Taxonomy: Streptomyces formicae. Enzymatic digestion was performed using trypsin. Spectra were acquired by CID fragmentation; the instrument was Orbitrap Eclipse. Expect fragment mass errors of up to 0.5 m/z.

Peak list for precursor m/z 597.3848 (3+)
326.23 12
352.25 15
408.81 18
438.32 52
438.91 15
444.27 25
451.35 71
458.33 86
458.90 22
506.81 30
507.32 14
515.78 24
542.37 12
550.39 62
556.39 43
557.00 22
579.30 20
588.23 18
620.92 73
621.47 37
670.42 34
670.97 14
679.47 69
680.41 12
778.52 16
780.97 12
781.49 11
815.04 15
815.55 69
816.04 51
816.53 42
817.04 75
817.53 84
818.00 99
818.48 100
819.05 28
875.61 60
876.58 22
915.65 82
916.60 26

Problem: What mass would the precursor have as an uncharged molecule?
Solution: By the relation M = (m/z − 1.00728) × 3, M is 1789.133 Da.

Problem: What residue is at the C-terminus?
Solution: Lysine, i.e. K.

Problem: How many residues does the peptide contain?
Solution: The peptide is 10 residues long.

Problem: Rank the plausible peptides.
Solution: (+304.21)-RLELVPVEVK(+304.21)
ID confidence: very high, 99%
Lower-ranked matches: nothing close

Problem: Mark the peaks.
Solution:
b3++: 352.25
b4++: 408.81
y5++: 438.32
y1+: 451.35
b5++: 458.33
b6++: 506.81
y2+: 550.39
b7++ or b2-H2O+: 556.39
b8++: 620.92
b9++: 670.42
y3+: 679.47
y3+ 13C: 680.41
y4+: 778.52
y5+: 875.61
y5+ 13C: 876.58
b5+: 915.65
b5+ 13C: 916.60

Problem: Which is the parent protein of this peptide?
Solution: HNH endonuclease (J4032_32770, A0ABY3WSH9), residues 111 to 120; it is shared, with other genes numbering 1.

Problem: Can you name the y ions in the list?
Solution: y1, y2, y3, y4 and y5.

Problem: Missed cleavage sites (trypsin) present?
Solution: 1 altogether: after R1.